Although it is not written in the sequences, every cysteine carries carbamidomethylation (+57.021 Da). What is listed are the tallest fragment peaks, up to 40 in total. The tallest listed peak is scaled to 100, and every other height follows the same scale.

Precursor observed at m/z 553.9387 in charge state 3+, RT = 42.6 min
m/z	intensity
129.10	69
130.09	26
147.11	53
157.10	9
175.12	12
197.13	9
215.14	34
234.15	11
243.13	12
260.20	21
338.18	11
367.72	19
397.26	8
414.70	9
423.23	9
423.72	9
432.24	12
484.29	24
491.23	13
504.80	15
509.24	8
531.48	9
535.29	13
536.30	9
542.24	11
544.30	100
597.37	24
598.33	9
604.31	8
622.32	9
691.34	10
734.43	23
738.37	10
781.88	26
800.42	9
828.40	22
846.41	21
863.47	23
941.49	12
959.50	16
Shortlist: {"PSDEYKDNLHQVSK": "90%"}
Mods: none
Chemical formula: C71H110N20O26
Calculated monoisotopic mass: 1658.7900 Da
Share of listed intensity explained: 28%
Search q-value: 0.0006
Protein match: mRNA turnover protein 4 homolog (MRTO4, Q9UKD2)
Position in protein: 81-94
Protein's organism: Homo sapiens
Neutral mass: 1658.794 Da
Specificity: one end was not made by the enzyme
Order not shown by the fragments: D3-L9, H10-V12
Marked peaks:
129.10	69	y1-H2O
130.09	26	y1-NH3
147.11	53	y1
157.10	9	a2
175.12	12	none
197.13	9	none
215.14	34	none
234.15	11	y2
243.13	12	none
260.20	21	none
338.18	11	none
367.72	19	none
397.26	8	none
414.70	9	none
423.23	9	none
423.72	9	none
432.24	12	none
484.29	24	none
491.23	13	none
504.80	15	none
509.24	8	none
531.48	9	none
535.29	13	none
536.30	9	none
542.24	11	none
544.30	100	none
597.37	24	none
598.33	9	y5
604.31	8	none
622.32	9	none
691.34	10	none
734.43	23	none
738.37	10	y12++
781.88	26	y13++
800.42	9	none
828.40	22	none
846.41	21	none
863.47	23	none
941.49	12	none
959.50	16	none

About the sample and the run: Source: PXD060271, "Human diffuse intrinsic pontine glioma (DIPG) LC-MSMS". The sample under study is from Homo sapiens. Proteins were digested with trypsin. Setup: Q Exactive HF, HCD.